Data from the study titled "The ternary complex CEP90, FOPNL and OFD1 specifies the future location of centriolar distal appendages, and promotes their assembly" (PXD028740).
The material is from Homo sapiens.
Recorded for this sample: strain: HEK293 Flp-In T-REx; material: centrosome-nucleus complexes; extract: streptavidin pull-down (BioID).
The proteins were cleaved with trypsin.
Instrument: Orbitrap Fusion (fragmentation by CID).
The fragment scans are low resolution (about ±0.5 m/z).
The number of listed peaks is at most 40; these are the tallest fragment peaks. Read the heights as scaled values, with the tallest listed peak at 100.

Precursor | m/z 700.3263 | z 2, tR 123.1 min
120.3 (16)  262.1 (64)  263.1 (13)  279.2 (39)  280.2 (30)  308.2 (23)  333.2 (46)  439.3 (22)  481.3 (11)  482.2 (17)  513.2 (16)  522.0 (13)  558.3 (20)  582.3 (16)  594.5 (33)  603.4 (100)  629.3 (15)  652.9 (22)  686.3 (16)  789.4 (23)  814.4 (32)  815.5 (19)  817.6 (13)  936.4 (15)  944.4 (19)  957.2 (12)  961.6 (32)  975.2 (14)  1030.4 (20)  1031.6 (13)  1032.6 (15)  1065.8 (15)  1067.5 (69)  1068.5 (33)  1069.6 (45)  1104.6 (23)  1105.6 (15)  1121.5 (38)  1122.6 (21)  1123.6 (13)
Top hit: FNAPGAQQFC[+57.0215]FL
How sure: 0.99
PTMs: carbamidomethylation on C10 | Theoretical neutral mass: 1398.6391 Da | Error: -0.7 ppm | Precursor neutral mass: 1398.638 Da
Peak identities: [(279.2, "y2"), (439.3, "y3"), (1067.5, "y9"), (262.1, "b2"), (333.2, "b3"), (558.3, "b6"), (686.3, "b7"), (814.4, "b8"), (961.6, "b9"), (1121.5, "b10"), (944.4, "b9-NH3"), (1104.6, "b10-NH3"), (815.5, "b8+i"), (1068.5, "y9+i"), (1105.6, "b10-NH3+i"), (1122.6, "b10+i")]